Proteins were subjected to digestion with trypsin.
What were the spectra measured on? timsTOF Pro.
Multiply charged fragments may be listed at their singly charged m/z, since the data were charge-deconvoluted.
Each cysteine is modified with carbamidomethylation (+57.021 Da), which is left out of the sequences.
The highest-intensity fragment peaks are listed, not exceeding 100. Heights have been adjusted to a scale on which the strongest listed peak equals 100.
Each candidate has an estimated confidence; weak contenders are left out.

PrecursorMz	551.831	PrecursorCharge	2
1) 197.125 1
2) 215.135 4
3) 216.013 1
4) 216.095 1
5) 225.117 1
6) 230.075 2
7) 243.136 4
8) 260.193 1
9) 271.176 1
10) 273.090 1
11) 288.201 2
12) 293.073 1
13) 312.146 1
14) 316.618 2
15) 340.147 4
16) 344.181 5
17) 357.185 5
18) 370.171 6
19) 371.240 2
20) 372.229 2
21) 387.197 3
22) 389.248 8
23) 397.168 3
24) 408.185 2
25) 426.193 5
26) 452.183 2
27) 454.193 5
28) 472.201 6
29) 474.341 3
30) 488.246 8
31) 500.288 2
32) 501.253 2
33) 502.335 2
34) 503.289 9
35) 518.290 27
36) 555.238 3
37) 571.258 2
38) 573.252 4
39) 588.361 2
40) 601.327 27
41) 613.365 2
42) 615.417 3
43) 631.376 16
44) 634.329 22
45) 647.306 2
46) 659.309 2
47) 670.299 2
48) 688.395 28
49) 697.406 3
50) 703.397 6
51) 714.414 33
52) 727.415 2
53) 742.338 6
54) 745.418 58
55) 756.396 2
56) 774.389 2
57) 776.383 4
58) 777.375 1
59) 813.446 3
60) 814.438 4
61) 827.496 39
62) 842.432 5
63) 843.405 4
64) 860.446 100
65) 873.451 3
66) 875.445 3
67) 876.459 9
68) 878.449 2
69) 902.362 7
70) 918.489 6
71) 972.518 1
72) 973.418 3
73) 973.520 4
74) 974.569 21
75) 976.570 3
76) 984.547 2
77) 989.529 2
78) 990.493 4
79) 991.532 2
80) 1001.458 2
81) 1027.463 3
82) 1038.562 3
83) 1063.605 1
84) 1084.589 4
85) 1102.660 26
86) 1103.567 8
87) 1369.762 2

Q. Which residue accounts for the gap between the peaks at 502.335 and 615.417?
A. Gap: 113.082 | Match: leucine or isoleucine (L/I) | Residue mass: 113.084

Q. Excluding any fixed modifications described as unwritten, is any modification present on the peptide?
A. None.

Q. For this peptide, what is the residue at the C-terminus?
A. The residue is arginine (R).

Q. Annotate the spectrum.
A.
* 387.197 = y3 +PDR
* 488.246 = y4 +T
* 601.327 = y5 +L
* 714.414 = y6 +L
* 827.496 = y7 +I
* 974.569 = y8 +F
* 389.248 = b3 +KFI
* 502.335 = b4 +L
* 615.417 = b5 +L
* 370.171 = y3-NH3
* 371.240 = b3-H2O
* 372.229 = b3-NH3
* 474.341 = a4
* 1102.660 = p

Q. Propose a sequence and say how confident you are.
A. KFILLTPDR
ID confidence: very strong

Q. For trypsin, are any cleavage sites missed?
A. 1 altogether: after K1.